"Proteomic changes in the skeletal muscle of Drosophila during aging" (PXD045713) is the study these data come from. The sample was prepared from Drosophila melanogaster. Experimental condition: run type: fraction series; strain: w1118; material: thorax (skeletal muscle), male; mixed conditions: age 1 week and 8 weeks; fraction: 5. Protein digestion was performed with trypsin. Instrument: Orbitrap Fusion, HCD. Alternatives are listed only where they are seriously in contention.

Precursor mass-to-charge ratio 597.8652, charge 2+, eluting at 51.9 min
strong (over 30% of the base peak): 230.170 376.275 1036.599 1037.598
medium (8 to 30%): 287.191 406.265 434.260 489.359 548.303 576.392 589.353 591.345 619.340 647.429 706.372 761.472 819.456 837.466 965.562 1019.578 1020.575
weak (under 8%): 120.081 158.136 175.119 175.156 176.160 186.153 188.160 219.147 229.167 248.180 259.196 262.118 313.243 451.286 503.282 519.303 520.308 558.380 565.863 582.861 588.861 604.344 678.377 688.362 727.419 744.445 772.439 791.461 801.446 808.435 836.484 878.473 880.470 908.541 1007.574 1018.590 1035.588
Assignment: [TMT6plex]-GFNASLK[TMT6plex] 0.99
Modifications: a TMT 6/10/11-plex tag on the N-terminus and a TMT 6/10/11-plex tag on K7
Precursor error: -1.3 ppm
Matched intensity: 60%
Ion assignments: intact tag at 230.17 | y1 at 376.28 | b5 at 706.37 | b3 at 548.30 | y3 at 576.39 | b4 at 619.34 | b1 at 287.19 | y4 at 647.43 | y2 at 489.36 | b6 at 819.46 | y5 at 761.47 | b2 at 434.26 | a2 at 406.27 | prec-NH3++ at 589.35 | a4 at 591.35 | y6 at 908.54 | a6 at 791.46 | a5 at 678.38 | a3 at 520.31 | prec-H2O++ at 588.86 | a1 at 259.20 | b6-H2O at 801.45 | b5-H2O at 688.36 | y5-NH3 at 744.45 | immonium F at 120.08 | int FN at 262.12 | y3-H2O at 558.38